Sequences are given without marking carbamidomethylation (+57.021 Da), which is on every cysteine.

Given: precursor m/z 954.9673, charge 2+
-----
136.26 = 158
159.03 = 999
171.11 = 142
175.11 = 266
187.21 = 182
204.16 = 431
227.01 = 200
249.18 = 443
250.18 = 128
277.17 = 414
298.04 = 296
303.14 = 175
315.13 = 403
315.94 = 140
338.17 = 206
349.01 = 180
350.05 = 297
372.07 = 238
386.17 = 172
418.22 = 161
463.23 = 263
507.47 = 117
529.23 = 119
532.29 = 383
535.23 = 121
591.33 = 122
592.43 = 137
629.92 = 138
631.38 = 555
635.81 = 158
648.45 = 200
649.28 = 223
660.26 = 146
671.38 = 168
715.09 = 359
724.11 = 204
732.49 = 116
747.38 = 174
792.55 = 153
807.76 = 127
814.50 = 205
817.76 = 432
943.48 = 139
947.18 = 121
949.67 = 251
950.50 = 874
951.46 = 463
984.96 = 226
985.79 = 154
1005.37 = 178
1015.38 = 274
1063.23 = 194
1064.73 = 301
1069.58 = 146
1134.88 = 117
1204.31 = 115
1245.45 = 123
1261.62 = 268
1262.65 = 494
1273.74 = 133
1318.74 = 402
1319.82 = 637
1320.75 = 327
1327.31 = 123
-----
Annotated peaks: {"y1": 175.11, "y3": 303.14, "y4": 418.22, "y6": 532.29, "y7": 631.38, "y10": 950.50, "y13": 1261.62, "y14": 1318.74, "y15++": 724.11, "b2": 277.17, "b3": 463.23, "b4": 591.33, "b5": 648.45, "a2": 249.18, "Imm-W": 159.03, "y10 isotope": 951.46}
First choice: IYWQGPTLGFDVGGDGAR [very high, 99%]
Formula: C87H125N23O26
Calculated mass: 1907.9166 Da
Mass error: +1.8 ppm
Intensity explained: 38%
Bonds covered: 10 of 17
Observed mass: 1907.920 Da
Order not shown by the fragments: I1-Y2, P6-L8, G9-D11, G16-A17

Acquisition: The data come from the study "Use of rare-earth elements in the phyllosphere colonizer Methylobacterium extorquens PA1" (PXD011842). This one is from Methylorubrum extorquens PA1. Experimental condition: strain: PA1; material: bacterial cells. The peptides come from proteins digested with trypsin. Precursors were fragmented using HCD; instrument: Orbitrap Fusion. MS2 resolution: low (0.5 m/z tolerance).